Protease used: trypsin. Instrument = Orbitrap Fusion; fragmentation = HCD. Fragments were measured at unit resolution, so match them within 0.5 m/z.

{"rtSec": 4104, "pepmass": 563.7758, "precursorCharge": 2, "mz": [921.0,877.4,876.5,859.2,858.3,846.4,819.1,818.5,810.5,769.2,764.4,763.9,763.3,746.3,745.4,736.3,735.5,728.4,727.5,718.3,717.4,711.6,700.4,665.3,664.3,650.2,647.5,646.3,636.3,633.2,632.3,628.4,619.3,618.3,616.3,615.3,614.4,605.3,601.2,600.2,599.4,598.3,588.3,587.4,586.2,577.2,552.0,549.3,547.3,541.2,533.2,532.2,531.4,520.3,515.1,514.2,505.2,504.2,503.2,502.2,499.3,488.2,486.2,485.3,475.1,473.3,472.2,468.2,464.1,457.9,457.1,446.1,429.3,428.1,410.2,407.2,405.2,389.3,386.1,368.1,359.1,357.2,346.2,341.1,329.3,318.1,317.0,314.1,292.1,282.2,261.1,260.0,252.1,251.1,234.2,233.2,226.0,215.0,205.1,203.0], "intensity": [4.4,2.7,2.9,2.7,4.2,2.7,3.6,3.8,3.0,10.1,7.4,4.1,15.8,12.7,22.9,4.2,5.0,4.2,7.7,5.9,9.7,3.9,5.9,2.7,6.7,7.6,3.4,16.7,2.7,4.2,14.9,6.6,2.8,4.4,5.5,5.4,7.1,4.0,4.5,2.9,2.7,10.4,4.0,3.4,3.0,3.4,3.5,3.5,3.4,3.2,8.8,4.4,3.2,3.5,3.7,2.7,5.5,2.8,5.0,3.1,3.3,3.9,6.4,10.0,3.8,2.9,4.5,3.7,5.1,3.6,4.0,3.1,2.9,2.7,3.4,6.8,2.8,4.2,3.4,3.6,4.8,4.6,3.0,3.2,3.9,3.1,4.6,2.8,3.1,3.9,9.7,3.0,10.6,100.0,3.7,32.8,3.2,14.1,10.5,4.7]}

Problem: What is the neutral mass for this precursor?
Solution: 1125.537 Da = 2 × (m/z − 1.00728).

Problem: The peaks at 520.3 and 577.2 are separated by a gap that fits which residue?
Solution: Gap: 56.9 | Match: glycine (G) | Residue mass: 57.0

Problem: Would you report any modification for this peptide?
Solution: No modifications to list.

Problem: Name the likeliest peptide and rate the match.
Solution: IFGSDGSVITM, 99%

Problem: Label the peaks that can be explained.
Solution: 251.1: y2 | 233.2: a2 | 745.4: b8-H2O | 646.3: b7-H2O | 763.3: b8 | 746.3: b8-H2O iso1 | 261.1: b2 | 664.3: b7 | 520.3: b5 | 647.5: b7-H2O iso1 | 577.2: b6 | 502.2: b5-H2O | 876.5: b9 | 405.2: b4 | 665.3: b7 iso1

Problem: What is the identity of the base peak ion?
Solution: Ion y2 is the peak at m/z 251.1: the last 2 residues (TM), charge 1+.